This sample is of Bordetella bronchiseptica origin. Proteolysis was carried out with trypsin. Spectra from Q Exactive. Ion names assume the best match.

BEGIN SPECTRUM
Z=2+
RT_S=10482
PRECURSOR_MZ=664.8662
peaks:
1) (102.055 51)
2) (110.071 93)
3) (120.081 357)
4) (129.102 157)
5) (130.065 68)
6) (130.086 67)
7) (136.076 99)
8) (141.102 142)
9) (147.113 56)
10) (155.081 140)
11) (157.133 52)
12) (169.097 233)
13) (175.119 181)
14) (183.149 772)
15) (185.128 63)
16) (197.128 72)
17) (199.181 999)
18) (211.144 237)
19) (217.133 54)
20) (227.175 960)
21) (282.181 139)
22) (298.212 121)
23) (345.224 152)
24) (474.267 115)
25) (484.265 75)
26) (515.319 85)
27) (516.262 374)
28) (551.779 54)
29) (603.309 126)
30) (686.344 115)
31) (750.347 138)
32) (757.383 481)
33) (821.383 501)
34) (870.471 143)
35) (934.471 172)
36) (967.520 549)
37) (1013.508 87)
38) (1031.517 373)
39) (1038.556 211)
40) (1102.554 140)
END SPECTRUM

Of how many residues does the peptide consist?
12 residues.

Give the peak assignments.
y1+ +R (175.119) | y3+ +GL (345.224) | y4+ +E (474.267) | y5+ +E (603.309) | y6+ +M[Oxidation] (750.347) | y7+ +A (821.383) | y8+ +I (934.471) | y9+ +P (1031.517) | y9++ (516.262) | y10+ +A (1102.554) | y10++ (551.779) | b2+ +LL (227.175) | b3+ +A (298.212) | y6-CH4SO+ (686.344) | y7-CH4SO+ (757.383) | y8-CH4SO+ (870.471) | y9-CH4SO+ (967.520) | y9-H2O+ (1013.508) | y9-CH4SO++ (484.265) | y10-CH4SO+ (1038.556) | a2+ (199.181) | int AP-CO (141.102) | int LA-CO (157.133) | int AP (169.097) | int PI-CO (183.149) | int LA (185.128) | int PI (211.144) | int LAP (282.181) | immonium E (102.055)

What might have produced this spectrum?
LLAPIAM[Oxidation]EEGLR, secure

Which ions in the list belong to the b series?
b2 and b3.